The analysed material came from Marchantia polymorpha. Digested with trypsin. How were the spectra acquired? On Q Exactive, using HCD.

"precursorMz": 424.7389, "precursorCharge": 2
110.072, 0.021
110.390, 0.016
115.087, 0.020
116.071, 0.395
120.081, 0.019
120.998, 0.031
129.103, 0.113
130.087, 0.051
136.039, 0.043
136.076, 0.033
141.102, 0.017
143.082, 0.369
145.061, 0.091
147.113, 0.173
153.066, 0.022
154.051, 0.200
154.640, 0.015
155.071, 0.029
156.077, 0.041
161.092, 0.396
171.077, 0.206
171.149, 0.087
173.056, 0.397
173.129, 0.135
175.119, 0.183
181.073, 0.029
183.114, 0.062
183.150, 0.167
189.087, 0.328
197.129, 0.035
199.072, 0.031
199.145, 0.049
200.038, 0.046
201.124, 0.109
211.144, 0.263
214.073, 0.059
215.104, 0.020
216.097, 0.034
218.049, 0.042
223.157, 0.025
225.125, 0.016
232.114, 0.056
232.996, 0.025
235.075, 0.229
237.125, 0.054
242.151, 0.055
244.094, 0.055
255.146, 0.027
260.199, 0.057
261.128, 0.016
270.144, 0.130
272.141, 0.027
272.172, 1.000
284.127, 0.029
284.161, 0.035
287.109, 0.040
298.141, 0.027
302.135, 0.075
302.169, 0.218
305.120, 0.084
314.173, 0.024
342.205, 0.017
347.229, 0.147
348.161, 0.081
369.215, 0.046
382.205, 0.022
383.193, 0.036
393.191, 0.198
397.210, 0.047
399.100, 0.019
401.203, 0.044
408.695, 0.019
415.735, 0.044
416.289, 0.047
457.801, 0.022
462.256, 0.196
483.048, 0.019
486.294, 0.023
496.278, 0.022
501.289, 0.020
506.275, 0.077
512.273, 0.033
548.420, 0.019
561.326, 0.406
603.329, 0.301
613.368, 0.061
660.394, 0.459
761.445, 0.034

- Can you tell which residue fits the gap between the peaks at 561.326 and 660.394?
  Spacing 99.068 -> valine (V), residue mass 99.068.

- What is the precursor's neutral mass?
  The m/z less the proton mass (1.00728), all multiplied by 2, is 847.463 Da.

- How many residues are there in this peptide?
  Peptide length = 8 residues.

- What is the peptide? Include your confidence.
  STVVDSLK (99%)

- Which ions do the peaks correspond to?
  129.103 [y1-H2O]; 130.087 [y1-NH3]; 147.113 [y1]; 161.092 [a2]; 171.077 [b2-H2O]; 189.087 [b2]; 260.199 [y2]; 270.144 [b3-H2O]; 284.127 [internal VDS-H2O]; 302.135 [internal VDS]; 314.173 [internal VVD]; 347.229 [y3]; 369.215 [b4-H2O]; 401.203 [internal VVDS]; 415.735 [precursor-H2O²⁺]; 462.256 [y4]; 561.326 [y5]; 660.394 [y6]; 761.445 [y7]

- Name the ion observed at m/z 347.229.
  The identity of the m/z 347.229 peak is y3: the last 3 residues (SLK), charge 1+.

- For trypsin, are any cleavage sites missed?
  No.